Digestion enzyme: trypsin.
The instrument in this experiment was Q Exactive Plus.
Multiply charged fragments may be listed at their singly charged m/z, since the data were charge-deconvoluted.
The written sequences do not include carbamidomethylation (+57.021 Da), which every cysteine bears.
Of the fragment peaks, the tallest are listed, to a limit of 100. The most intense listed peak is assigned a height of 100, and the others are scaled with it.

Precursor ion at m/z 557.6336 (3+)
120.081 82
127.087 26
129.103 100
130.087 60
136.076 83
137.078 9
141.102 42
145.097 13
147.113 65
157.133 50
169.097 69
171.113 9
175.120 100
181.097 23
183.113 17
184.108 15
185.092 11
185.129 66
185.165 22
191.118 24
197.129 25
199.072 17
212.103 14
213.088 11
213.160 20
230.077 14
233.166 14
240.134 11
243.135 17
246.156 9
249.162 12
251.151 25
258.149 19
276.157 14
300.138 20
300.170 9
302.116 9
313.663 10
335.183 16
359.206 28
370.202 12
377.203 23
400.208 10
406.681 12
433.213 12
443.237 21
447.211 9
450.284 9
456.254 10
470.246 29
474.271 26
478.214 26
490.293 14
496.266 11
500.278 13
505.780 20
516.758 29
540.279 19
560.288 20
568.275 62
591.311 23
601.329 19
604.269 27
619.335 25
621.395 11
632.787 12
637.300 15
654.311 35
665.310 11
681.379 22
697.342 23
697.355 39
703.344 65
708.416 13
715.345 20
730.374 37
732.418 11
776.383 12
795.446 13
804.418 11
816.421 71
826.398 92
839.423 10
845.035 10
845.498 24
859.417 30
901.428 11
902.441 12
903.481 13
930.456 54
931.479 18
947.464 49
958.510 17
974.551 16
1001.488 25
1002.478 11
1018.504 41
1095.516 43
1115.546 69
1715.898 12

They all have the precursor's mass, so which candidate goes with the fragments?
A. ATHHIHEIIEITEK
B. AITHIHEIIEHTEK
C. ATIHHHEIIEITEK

Selected: A, ATHHIHEIIEITEK. b and y ions matched: 15 for A, 4 for B and 13 for C.

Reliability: very strong, 99%
Fragment matches:
147.113 → y1
276.157 → y2
377.203 → y3
490.293 → y4
619.335 → y5
732.418 → y6
845.498 → y7
974.551 → y8
681.379 → y11^2
500.278 → y12^3
447.211 → b4
560.288 → b5
697.355 → b6
826.398 → b7
470.246 → b8^2
591.311 → b10^2
129.103 → y1-18
130.087 → y1-17
258.149 → y2-18
601.329 → y5-18
145.097 → a2